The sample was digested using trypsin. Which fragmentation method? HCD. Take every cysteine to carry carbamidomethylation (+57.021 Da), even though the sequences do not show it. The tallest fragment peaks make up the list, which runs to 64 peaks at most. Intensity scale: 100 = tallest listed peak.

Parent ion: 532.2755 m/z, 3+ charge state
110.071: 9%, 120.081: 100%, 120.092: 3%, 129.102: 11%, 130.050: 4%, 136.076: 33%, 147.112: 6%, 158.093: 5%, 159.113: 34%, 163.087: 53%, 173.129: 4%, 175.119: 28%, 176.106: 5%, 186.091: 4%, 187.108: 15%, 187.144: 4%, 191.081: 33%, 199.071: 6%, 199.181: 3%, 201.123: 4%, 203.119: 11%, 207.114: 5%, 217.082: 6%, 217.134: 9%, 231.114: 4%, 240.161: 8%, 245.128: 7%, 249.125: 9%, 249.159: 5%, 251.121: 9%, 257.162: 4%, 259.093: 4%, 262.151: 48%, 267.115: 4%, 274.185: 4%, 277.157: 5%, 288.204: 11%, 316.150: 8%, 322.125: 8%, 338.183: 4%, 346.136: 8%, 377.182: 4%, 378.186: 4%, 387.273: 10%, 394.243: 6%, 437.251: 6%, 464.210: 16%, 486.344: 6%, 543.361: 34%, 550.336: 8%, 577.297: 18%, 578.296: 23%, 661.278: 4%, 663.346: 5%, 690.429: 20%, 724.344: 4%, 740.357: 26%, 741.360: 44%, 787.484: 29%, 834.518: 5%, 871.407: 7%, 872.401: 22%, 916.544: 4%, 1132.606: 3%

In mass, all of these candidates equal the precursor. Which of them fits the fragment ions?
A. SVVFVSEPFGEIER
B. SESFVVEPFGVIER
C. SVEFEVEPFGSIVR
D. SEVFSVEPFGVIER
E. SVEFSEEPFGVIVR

Best fit: E

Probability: 99%
Marked peaks: y1 = 175.119; y2 = 274.185; y3 = 387.273; y4 = 486.344; y5 = 543.361; y6 = 690.429; y7 = 787.484; y7(2+) = 394.243; y10 = 1132.606; b2 = 187.108; b3 = 316.150; y1-17 = 158.093; y2-17 = 257.162; b6-18 = 661.278; a2 = 159.113; imm(F) = 120.081